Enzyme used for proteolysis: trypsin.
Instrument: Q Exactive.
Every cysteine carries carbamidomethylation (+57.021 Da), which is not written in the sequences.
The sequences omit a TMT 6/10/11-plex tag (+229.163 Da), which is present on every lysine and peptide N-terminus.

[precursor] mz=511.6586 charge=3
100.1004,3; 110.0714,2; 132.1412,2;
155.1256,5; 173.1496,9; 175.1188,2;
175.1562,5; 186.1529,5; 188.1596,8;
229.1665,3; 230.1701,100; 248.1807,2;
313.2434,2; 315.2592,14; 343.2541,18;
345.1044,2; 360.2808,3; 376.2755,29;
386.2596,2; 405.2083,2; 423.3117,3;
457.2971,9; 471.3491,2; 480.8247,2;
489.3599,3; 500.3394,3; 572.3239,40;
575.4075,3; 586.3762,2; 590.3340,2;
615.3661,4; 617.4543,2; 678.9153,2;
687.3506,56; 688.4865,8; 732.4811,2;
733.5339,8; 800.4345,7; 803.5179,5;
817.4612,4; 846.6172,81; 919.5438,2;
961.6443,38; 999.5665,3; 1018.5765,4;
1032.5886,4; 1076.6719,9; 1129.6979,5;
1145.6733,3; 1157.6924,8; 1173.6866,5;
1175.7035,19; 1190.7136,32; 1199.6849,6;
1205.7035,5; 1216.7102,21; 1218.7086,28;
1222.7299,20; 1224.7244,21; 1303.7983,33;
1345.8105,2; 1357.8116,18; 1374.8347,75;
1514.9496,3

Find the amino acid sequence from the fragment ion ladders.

Given a precursor m/z of 511.6586 and a charge of 3+, the neutral mass equals 1531.954 Da.

y series, reading in from the C-terminus, initial value water plus a proton (19.018):
y1 376.2755: +357.2577 = K(+229.16)
y2 733.5339: +357.2584 = K(+229.16)
y3 846.6172: +113.0833 = L/I
y4 961.6443: +115.0271 = D
y5 1076.6719: +115.0276 = D
y6 1190.7136: +114.0417 = N
Step from the last y ion to MH+: 342.25 = L/I with the terminal +229.16

The b series is read from the N-terminus and starts from a proton (1.007):
b1 343.2541: +342.2468 = L/I with the terminal +229.16
b2 457.2971: +114.0430 = N
b3 572.3239: +115.0268 = D
b4 687.3506: +115.0267 = D
b5 800.4345: +113.0839 = L/I
b6 1157.6924: +357.2579 = K(+229.16)
What remains between the final b ion and the whole peptide (MH+, less water)? 357.26 = K(+229.16)

With a calculated mass of 1531.954 Da, LNDDLKK is the matched peptide. The ladders do not distinguish L from I.

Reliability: 0.99
Peak annotations:
- 230.1701: whole tag
- 315.2592: a1
- 343.2541: b1
- 345.1044: NDD internal
- 376.2755: y1
- 457.2971: b2
- 471.3491: LK internal
- 572.3239: b3
- 586.3762: DLK internal
- 687.3506: b4
- 733.5339: y2
- 800.4345: b5
- 846.6172: y3
- 961.6443: y4
- 1076.6719: y5
- 1129.6979: a6
- 1157.6924: b6
- 1173.6866: y6-NH3
- 1190.7136: y6